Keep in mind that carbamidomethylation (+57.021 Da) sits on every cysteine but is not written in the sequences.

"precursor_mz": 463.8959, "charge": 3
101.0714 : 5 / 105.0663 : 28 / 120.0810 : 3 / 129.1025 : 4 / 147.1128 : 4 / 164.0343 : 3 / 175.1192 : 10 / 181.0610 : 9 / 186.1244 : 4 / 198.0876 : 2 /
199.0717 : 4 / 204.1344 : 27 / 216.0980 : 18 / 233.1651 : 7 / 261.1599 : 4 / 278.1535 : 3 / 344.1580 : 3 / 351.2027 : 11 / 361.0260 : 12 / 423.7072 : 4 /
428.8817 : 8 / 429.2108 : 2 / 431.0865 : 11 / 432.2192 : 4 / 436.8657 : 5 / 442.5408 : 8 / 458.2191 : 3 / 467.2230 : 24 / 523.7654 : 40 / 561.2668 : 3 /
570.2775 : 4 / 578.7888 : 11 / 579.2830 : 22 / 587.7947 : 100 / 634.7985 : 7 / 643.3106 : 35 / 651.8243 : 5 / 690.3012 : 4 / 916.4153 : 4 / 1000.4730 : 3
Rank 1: SQQLSREEQER [99%]
Theoretical neutral mass: 1388.6644 Da
Matched intensity: 64%
Bond coverage: 9 of 10
From protein: Oligopeptidase F (SAV1000, A0A0H3JQU5)
Location: 2-12
Species: Staphylococcus aureus
Precursor neutral mass: 1388.666 Da
Residues the ladder does not order: Q9-E10
Peak annotations:
  101.0714 imm. Q
  175.1192 y1
  198.0876 b2-H2O
  199.0717 b2-NH3
  216.0980 b2
  344.1580 b3
  423.7072 y6^2
  432.2192 y3
  458.2191 precursor-NH3^3
  467.2230 y7^2
  523.7654 y8^2
  561.2668 y4
  578.7888 y9-H2O^2
  579.2830 y9-NH3^2
  587.7947 y9^2
  643.3106 y10-NH3^2
  651.8243 y10^2
  690.3012 y5
  916.4153 y7-NH3

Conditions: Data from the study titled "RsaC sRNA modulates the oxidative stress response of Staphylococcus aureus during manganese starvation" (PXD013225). The material is from Staphylococcus aureus. Experimental condition: material: cytoplasmic proteins; method: label-free nanoLC-MS/MS. The peptides come from proteins digested with trypsin.